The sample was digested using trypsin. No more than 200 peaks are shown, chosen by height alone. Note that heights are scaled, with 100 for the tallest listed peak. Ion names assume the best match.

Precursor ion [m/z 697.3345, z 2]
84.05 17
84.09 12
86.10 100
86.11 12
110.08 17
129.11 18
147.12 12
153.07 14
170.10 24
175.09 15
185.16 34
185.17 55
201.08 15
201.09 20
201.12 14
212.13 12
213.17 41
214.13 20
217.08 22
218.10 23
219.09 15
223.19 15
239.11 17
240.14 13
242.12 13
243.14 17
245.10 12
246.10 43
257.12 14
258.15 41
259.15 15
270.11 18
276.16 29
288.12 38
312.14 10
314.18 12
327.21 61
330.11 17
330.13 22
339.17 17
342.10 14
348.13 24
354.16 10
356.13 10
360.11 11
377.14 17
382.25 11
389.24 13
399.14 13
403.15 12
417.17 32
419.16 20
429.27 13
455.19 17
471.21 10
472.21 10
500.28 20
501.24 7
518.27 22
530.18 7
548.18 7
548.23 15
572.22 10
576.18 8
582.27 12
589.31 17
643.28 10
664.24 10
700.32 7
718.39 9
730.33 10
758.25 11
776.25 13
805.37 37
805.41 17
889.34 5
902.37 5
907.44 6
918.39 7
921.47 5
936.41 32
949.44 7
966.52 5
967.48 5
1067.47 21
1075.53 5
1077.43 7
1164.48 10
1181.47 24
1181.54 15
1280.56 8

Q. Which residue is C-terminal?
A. Lysine, i.e. K.

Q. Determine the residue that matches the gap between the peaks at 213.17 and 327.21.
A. Difference 114.04, in line with asparagine (N) (residue mass 114.04).

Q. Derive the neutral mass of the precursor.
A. Result 1392.654 Da; calc: (m/z − 1.00728) × 2.

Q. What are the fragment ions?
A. 147.12 y1 +K, 276.16 y2 +E, 389.24 y3 +I, 518.27 y4 +E, 589.31 y5 +A, 718.39 y6 +E, 805.41 y7 +S, 936.41 y8 +M, 1067.47 y9 +M, 1181.54 y10 +N, 1280.56 y11 +V, 213.17 b2 +IV, 327.21 b3 +N, 805.37 b7, 129.11 y1-H2O, 258.15 y2-H2O, 500.28 y4-H2O, 501.24 y4-NH3, 918.39 y8-H2O, 1164.48 y10-NH3, 582.27 y10-H2O++, 185.16 a2, 270.11 internal SEA-H2O, 288.12 internal SEA, 330.11 internal MSE-H2O, 330.13 internal EAE, 348.13 internal MSE, 377.14 internal NMM, 417.17 internal SEAE, 419.16 internal MSEA, 259.15 y2-H2O iso1

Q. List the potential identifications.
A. IVNMMSEAEIEK, firm, 99%

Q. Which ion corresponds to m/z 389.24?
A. The annotation at m/z 389.24 is y3, which stands for the last 3 residues (IEK), charge 1+.

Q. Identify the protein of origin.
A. Cytochrome c-553 (HP_1227, O25825, Helicobacter pylori), residues 47 to 58.